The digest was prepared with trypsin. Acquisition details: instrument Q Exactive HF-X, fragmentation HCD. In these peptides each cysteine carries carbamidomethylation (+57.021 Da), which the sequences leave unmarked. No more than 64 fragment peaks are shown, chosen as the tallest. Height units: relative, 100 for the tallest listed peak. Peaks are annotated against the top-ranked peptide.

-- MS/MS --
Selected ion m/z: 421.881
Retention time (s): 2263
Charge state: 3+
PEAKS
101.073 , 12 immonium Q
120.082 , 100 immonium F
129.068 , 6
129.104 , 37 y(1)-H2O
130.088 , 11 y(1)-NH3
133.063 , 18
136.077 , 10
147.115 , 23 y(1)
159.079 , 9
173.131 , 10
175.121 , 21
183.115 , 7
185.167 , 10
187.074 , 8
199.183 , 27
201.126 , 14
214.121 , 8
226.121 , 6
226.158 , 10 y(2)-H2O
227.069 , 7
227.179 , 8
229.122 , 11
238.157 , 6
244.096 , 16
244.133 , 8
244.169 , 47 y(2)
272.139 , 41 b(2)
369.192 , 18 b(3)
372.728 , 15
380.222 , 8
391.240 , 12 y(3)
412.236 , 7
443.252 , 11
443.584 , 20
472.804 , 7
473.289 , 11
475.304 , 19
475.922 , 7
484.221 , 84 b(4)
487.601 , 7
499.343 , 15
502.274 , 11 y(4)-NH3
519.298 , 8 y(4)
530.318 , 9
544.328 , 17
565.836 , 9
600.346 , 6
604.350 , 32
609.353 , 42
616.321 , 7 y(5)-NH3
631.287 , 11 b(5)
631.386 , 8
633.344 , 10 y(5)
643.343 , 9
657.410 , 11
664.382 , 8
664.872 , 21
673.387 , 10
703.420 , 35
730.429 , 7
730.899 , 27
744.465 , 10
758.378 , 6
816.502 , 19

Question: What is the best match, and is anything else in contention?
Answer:
#1 RDPDFNQFPK: 0.99

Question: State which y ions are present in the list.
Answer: y1, y2, y3, y4 and y5.

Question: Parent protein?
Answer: 1,4-dihydroxy-2-naphthoyl-CoA synthase (menB, A0AAW9K414, Carnobacterium maltaromaticum), residues 262 to 271.

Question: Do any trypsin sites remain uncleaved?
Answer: 1, on the C-terminal side of R1.

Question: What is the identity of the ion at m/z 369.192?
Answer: You are looking at b(3) at m/z 369.192, which corresponds to the first 3 residues (RDP), charge 1+.